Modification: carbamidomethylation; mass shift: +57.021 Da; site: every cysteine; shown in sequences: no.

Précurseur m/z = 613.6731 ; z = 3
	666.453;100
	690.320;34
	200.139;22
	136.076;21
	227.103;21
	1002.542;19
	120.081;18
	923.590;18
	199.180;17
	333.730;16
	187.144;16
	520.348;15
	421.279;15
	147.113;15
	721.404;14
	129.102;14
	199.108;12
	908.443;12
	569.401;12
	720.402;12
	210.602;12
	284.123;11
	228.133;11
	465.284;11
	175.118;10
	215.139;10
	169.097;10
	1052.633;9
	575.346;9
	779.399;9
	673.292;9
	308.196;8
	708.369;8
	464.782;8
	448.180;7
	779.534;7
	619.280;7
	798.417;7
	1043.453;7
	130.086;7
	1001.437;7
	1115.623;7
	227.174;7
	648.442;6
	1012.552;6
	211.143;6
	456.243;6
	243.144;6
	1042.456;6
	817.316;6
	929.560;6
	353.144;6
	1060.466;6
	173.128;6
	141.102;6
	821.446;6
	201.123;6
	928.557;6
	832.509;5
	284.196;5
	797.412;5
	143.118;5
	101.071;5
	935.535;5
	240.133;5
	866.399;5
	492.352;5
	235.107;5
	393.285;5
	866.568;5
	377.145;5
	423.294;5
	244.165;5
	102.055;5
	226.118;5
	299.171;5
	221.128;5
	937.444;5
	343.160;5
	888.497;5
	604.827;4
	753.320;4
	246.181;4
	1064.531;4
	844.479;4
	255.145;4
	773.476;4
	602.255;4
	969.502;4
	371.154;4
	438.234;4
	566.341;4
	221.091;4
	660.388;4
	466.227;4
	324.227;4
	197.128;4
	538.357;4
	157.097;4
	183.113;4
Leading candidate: NKDFNAPEGSLPPLLVK [confident]
Mods: none | Molecular formula: C84H135N21O25 | Matched intensity: 45% | Cleavages seen: 11 of 16 | From protein: Uncharacterized protein LOC116297910 (LOC116297910, A0A6P8I3Q6) | Measured neutral mass: 1837.997 Da | Stretches of unproven order: N1-K2, D3-N5, P13-L15
Matched peaks: y1 at 147.113, y2 at 246.181, y5 at 569.401, y6 at 666.453, y6(2+) at 333.730, y7 at 779.534, y8 at 866.568, y9 at 923.590, y10 at 1052.633, y11(2+) at 575.346, b2 at 243.144, b5 at 619.280, b6 at 690.320, b10 at 1060.466, b15(2+) at 797.412, y1-H2O at 129.102, y1-NH3 at 130.086, y11-H2O(2+) at 566.341, b2-NH3 at 226.118, b5-NH3 at 602.255, b6-NH3 at 673.292, b10-H2O at 1042.456, PEG internal at 284.123, LPP internal at 308.196, PLL internal at 324.227, PEGS internal at 371.154, DFN internal at 377.145, LPPL internal at 421.279, PLLV internal at 423.294, DFNA internal at 448.180, PPLLV internal at 520.348, immonium E at 102.055, immonium F at 120.081, b10-H2O+i at 1043.453

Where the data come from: The sample derives from Actinia fragacea. Sample details: material: nematocysts; extract: SDT buffer protein extract, trypsin digest. The digest was prepared with trypsin. The mass spectrometer was Q Exactive HF.